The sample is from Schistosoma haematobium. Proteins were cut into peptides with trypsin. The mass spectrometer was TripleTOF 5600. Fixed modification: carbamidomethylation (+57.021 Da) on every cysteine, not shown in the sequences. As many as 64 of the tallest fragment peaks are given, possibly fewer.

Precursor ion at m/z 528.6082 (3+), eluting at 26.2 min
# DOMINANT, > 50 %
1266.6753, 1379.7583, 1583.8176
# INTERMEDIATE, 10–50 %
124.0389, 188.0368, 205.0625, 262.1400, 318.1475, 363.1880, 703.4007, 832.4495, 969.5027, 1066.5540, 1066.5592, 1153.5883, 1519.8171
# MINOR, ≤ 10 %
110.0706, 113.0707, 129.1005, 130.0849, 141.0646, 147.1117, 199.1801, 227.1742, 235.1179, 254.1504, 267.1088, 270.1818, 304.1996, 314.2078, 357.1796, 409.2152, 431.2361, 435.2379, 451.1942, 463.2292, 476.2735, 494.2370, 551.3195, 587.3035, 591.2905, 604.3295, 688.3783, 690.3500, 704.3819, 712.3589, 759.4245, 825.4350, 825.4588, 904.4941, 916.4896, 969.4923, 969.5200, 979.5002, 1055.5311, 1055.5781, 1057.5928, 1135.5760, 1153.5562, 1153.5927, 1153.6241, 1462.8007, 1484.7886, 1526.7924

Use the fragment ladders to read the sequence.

The 3+ precursor ion, m/z 528.6082, has neutral mass 1582.803 Da.

Here is the y series, read from the C-terminus and starting from water plus a proton (19.018):
y1 147.1117: +128.0939 = K
y2 262.1400: +115.0283 = D
y3 363.1880: +101.0480 = T
y4 476.2735: +113.0855 = L/I
y5 604.3295: +128.0560 = Q
y6 703.4007: +99.0712 = V
y7 832.4495: +129.0488 = E
y8 969.5027: +137.0532 = H
y9 1066.5540: +97.0513 = P
y10 1153.5883: +87.0343 = S
y11 1266.6753: +113.0870 = L/I
y12 1379.7583: +113.0830 = L/I
y13 1526.7924: +147.0341 = M(+15.99)
Delta (MH+ - last y): 57.02 = G

Beginning at a proton (1.007), read the b ions from the N-terminus:
b2 205.0625: +204.0552 = possibly G + M(+15.99)
b3 318.1475: +113.0850 = L/I
b4 431.2361: +113.0886 = L/I

matched_peptide = GM[Oxidation]LISPHEVQITDK; calculated_mass = 1582.802 Da. The mass differences alone cannot distinguish L from I.

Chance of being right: 99%
Annotated peaks:
H immonium: 110.0706
y1-17: 130.0849
b2-64: 141.0646
y1: 147.1117
internal LI-28: 199.1801
b2: 205.0625
internal LI: 227.1742
internal PH: 235.1179
b3-64: 254.1504
y2: 262.1400
internal HE: 267.1088
internal LIS: 314.2078
b3: 318.1475
internal EVQ: 357.1796
y3: 363.1880
b4: 431.2361
internal ISPH: 435.2379
internal SPHE: 451.1942
internal PHEV: 463.2292
y4: 476.2735
internal HEVQ: 494.2370
b6-64: 551.3195
y5-17: 587.3035
internal PHEVQ: 591.2905
y5: 604.3295
b7-64: 688.3783
y6: 703.4007
y7: 832.4495
b9-64: 916.4896
y8: 969.5027
y9: 1066.5540
y10-18: 1135.5760
y10: 1153.5883
y11: 1266.6753
y12: 1379.7583
y13-64: 1462.8007
y13: 1526.7924
prec: 1583.8176